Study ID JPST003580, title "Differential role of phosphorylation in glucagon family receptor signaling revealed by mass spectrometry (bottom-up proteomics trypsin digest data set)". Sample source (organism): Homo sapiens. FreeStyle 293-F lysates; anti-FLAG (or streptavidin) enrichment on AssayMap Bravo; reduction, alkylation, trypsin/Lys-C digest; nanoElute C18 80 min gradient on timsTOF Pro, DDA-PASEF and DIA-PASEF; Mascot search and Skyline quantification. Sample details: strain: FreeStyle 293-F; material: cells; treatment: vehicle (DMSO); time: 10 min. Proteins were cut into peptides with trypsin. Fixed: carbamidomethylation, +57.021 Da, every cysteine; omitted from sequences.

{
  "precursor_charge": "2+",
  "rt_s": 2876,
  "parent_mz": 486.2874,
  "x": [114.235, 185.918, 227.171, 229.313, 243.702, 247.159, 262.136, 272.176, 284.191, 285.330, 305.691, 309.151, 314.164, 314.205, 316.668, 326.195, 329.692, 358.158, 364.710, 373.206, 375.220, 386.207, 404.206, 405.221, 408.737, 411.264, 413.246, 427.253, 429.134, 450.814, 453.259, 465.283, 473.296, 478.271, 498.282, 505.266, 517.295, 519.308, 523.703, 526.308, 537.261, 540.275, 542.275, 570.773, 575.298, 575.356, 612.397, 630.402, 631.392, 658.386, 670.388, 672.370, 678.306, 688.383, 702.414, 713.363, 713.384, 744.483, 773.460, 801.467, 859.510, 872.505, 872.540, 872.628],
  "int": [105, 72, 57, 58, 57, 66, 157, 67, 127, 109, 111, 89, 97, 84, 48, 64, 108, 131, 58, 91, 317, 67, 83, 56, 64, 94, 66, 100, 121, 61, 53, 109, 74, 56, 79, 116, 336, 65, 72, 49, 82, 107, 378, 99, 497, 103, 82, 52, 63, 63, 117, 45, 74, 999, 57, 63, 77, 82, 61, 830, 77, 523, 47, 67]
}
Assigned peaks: {"y2": 262.136, "y3": 375.220, "y5": 575.298, "y6": 688.383, "y7": 801.467, "y8": 872.505, "b3": 284.191, "internal ELD": 358.158, "internal ILAE": 427.253}
Best match: VAILAELDK
Match probability: 99%
PTMs: none; Mass error: -9.9 ppm; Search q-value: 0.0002; Source protein: SOSS complex subunit C (INIP, Q9NRY2); Position in protein: 16-24